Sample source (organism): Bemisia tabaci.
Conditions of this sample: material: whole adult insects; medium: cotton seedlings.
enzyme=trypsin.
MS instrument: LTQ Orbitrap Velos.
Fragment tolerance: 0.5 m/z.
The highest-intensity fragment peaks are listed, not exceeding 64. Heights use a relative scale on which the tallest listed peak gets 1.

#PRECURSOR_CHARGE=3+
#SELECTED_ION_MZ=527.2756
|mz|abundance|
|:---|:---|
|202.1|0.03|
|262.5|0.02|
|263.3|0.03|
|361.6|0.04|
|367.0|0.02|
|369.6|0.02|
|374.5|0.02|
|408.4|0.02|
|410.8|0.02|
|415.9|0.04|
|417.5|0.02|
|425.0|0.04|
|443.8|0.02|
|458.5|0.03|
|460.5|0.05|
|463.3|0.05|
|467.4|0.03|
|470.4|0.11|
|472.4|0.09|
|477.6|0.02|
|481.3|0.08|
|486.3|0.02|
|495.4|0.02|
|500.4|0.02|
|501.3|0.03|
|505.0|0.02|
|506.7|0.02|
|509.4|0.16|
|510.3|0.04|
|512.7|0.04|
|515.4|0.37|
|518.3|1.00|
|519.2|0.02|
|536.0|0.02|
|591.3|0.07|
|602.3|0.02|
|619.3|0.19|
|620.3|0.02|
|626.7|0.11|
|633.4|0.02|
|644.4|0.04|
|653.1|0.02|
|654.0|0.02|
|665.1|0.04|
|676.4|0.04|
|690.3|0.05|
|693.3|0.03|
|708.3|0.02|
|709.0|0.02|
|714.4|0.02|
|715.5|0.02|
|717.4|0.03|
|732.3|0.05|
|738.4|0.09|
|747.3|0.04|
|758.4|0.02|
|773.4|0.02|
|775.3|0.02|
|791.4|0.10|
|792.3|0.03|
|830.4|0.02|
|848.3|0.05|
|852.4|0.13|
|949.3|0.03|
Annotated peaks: b9-H2O++ or y13-H2O+++ 472.4; b9++ 481.3; y4 518.3; y4 isotope 519.2; y5 619.3; y5 isotope 620.3; b6 676.4; y6 732.3; b7 747.3; b8 848.3
Putative peptide: FGKDLDATLTNEQK (good)
Calculated monoisotopic mass: 1578.7890 Da
Precursor mass error: +10.1 ppm
Bonds covered: 5 of 13
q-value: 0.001
Source protein: Failed axon connections (BEMITA_LOCUS5157, A0A9P0A5B6)
Location: 79-92
Measured neutral mass: 1578.805 Da
Stretches of unproven order: F1-D6, N11-K14